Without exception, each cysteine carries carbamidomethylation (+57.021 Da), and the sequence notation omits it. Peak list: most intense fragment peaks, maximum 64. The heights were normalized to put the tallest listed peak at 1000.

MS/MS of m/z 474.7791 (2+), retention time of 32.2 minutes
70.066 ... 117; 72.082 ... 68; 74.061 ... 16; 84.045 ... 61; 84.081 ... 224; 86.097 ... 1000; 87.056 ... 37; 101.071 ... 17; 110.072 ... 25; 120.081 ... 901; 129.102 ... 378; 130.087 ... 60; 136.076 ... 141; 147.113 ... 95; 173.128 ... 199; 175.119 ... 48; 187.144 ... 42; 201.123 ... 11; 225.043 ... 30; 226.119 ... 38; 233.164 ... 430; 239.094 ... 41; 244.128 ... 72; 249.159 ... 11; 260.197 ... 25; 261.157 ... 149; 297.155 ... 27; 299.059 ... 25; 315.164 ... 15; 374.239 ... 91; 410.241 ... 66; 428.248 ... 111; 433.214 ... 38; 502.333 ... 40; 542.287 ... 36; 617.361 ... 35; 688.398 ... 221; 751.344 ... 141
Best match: FIADKLNK (confidence 0.99)
PTMs: none | Molecular formula: C44H73N11O12 | Calculated monoisotopic mass: 947.5440 Da | Share of listed intensity explained: 76% | Cleavages seen: 6 of 7 | Neutral mass: 947.544 Da | Order taken from the database: F1-I2
Assigned peaks: 147.113 -> y1, 374.239 -> y3, 502.333 -> y4, 617.361 -> y5, 261.157 -> b2, 688.398 -> b6, 129.102 -> y1-H2O, 130.087 -> y1-NH3, 244.128 -> y2-NH3, 233.164 -> a2, 315.164 -> internal-ADK, 428.248 -> internal-IADK, 84.081 -> Imm-K-NH3, 86.097 -> Imm-L/I, 87.056 -> Imm-N, 120.081 -> Imm-F

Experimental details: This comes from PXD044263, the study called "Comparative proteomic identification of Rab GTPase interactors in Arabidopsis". The sample analysed here came from Arabidopsis thaliana. The digestion used trypsin. For these measurements the instrument was Q Exactive.